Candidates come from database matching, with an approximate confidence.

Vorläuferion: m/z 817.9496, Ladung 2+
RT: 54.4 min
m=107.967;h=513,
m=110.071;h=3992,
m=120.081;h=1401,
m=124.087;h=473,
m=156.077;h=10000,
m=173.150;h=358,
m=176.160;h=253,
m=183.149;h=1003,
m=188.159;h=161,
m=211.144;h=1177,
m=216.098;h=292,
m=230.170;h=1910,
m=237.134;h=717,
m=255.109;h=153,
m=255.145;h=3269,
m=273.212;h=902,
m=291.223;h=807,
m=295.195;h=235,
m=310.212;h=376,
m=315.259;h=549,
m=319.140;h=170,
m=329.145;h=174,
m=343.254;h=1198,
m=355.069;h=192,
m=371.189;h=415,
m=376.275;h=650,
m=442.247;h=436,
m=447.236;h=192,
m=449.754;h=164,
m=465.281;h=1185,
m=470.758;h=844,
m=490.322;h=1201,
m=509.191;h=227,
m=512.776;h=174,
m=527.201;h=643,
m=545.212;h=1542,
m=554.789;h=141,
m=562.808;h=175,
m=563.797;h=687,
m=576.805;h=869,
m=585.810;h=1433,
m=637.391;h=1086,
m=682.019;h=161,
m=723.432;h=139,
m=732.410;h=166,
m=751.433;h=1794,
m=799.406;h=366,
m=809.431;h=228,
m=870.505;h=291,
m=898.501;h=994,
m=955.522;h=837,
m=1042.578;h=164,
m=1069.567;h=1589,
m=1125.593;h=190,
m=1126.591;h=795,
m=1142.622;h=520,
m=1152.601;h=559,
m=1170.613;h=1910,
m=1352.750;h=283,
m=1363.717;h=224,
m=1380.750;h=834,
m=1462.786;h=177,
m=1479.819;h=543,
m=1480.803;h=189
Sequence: [+229.1629]-LFFNFGNTPIVH, near certain, 99%
Molecular formula: C77[13C]4H116N17[15N]O18; Calculated mass: 1633.8820 Da; Precursor error: +1.6 ppm; Matched intensity: 73%; Cleavages seen: 10 of 11; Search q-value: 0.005; Protein match: protein-glutamine gamma-glutamyltransferase (J9PCH1); Measured neutral mass: 1633.885 Da; Cleavage: one end was not made by the enzyme; Residues the ladder does not order: P9-I10
Peak annotations:
156.077	y1+
255.145	y2+
465.281	y4+
343.254	b1+
490.322	b2+
637.391	b3+
751.433	b4+
898.501	b5+
955.522	b6+
1069.567	b7+
1170.613	b8+
1380.750	b10+
1479.819	b11+
237.134	y2-H2O+
1152.601	b8-H2O+
1363.717	b10-NH3+
1462.786	b11-NH3+
315.259	a1+
870.505	a5+
1142.622	a8+
1352.750	a10+
809.431	precursor-NH3++
183.149	internal-PI-CO
211.144	internal-PI
216.098	internal-NT
310.212	internal-PIV
319.140	internal-NFG
110.071	Imm-H
120.081	Imm-F
230.170	cleaved tag

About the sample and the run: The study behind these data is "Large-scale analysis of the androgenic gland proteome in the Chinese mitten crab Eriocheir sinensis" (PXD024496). Sample organism: Eriocheir sinensis. Proteome profiling of the androgenic gland of the Chinese mitten crab, part of a genome project that combined multiple omics to study sexual development. Androgenic gland samples from three crabs were analysed with no experimental groups. The protease used was trypsin. Fragmentation was carried out by HCD, with Q Exactive HF as the instrument.